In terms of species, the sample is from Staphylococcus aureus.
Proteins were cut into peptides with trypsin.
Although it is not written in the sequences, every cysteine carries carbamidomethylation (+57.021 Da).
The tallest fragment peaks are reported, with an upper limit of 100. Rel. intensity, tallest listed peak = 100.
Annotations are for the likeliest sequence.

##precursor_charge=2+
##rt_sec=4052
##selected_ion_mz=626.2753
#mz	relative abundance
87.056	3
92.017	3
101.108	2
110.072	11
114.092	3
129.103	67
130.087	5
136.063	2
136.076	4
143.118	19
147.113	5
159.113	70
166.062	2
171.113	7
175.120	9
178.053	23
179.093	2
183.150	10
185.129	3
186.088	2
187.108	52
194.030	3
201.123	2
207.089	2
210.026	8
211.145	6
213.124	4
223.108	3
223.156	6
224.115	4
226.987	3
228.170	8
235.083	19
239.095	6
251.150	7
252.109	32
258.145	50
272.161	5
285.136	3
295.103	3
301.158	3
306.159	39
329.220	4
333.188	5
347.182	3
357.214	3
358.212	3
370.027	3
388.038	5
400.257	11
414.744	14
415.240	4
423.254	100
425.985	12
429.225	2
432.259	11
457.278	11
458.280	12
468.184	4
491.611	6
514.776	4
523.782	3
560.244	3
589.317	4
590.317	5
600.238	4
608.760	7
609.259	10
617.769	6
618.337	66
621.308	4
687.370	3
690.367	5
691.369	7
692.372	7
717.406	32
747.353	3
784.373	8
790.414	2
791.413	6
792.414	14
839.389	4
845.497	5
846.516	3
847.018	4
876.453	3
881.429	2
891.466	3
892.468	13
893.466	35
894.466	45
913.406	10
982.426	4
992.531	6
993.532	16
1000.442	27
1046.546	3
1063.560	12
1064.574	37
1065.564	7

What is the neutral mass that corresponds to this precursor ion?
Applying (m/z − 1.00728) × 2 yields 1250.536 Da.

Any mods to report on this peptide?
No reportable modification.

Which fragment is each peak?
- y2, 306.159
- b2, 252.109
- y8, 1000.442
- b2-NH3, 235.083
- Imm-H, 110.072
- y7, 913.406
- y1, 175.120
- y6, 784.373
- parent-NH3++, 617.769
- y5, 621.308
- a2, 224.115
- y8-H2O, 982.426
- b4, 468.184
- Imm-Y, 136.076
- y9-H2O++, 560.244
- a1, 87.056

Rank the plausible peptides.
NHSEYVTDMR, 99%